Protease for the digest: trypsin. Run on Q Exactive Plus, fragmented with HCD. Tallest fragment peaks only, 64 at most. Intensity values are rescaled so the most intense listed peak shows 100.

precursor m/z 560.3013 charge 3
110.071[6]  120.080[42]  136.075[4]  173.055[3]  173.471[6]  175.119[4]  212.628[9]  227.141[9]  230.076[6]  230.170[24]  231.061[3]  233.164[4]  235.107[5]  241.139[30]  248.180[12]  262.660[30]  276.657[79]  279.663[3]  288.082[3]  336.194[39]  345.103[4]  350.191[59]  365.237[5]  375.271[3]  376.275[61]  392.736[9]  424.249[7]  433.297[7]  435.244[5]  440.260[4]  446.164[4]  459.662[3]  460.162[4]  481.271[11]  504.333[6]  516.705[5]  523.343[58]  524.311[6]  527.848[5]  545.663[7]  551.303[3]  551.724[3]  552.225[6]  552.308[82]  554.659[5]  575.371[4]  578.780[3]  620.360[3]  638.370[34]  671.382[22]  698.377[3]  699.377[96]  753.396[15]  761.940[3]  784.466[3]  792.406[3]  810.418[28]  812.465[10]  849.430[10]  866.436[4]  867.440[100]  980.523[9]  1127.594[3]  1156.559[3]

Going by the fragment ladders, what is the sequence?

In neutral form, the 3+ precursor at m/z 560.3013 has a mass of 1677.882 Da.

Series: y; read from: C-terminus; start: water plus a proton (19.018):
y1 376.275: +357.257 = K(+229.16)
y2 523.343: +147.068 = F
y3 638.370: +115.027 = D
y4 753.396: +115.026 = D
y5 810.418: +57.022 = G
y6 867.440: +57.022 = G
y7 980.523: +113.083 = L/I
y8 1127.594: +147.071 = F
What remains between the final y ion and the whole peptide (MH+)? 551.30 = a gap of unknown composition

Reading the b ions from the N-terminus, with a proton (1.007) as the start:
b1 424.249: +423.242 = H(+57.02) with the terminal +229.16
b2 481.271: +57.022 = G
b3 552.308: +71.037 = A
b4 699.377: +147.069 = F
b5 812.465: +113.088 = L/I
b(n) 1156.559: +344.094 = a gap of unknown composition
(MH+ - H2O) less the final b ion: 504.32 = a gap consistent with F + K(+229.16)

Record: peptide (tmt)-H(cam)GAFIGGDDFK(tmt), matched; mass 1677.888 Da, calculated. These steps cannot tell L from I.

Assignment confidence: probable
Fragment annotation: 110.07 imm. H; 120.08 imm. F; 173.06 internal GD; 212.63 b1^2+; 230.08 internal GGD; 230.17 tag ion; 231.06 internal DD; 241.14 b2^2+; 276.66 b3^2+; 288.08 internal GDD; 345.10 internal GGDD; 350.19 b4^2+; 376.28 y1; 424.25 b1; 435.24 b6^2+; 481.27 b2; 523.34 y2; 524.31 a3; 552.31 b3; 578.78 b9^2+; 620.36 y3-H2O; 638.37 y3; 671.38 a4; 699.38 b4; 753.40 y4; 784.47 a5; 792.41 y5-H2O; 810.42 y5; 812.47 b5; 849.43 y6-H2O; 867.44 y6; 980.52 y7; 1127.59 y8; 1156.56 b9